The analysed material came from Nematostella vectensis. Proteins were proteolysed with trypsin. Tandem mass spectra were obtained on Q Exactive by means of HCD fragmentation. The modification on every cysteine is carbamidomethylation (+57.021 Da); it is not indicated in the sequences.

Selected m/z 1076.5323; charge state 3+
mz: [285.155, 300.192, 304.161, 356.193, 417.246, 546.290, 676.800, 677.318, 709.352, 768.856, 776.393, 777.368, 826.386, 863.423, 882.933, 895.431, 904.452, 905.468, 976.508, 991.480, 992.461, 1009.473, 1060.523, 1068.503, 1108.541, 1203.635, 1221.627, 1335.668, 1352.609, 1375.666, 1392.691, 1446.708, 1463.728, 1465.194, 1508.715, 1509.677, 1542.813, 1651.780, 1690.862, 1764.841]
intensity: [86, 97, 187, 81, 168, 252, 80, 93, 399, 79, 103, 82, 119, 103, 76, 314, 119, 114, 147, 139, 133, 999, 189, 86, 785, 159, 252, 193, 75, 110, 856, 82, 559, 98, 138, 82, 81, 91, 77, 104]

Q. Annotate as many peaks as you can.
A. y2 (304.161), y3 (417.246), y4 (546.290), y5 (709.352), y6 (895.431), y7 (1009.473), y8 (1108.541), y9 (1221.627), y10 (1335.668), y11 (1392.691), y12 (1463.728), y15 (1690.862), b3 (300.192), b8 (905.468), b9 (976.508), b11 (1203.635), b16 (1651.780), b16(2+) (826.386), b17(2+) (882.933), b21(2+) (1060.523), y11-17 (1375.666), y12-17 (1446.708), y19-17(2+) (1068.503), int(GNL) (285.155), int(LAGN) (356.193)

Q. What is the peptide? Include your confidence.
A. VLSPEELHAVQSSCGGLAGNLVNWYEIER (very high)

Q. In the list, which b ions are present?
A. b3, b8, b9, b11, b16, b17 and b21.

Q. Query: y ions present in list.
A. y2, y3, y4, y5, y6, y7, y8, y9, y10, y11, y12 and y15.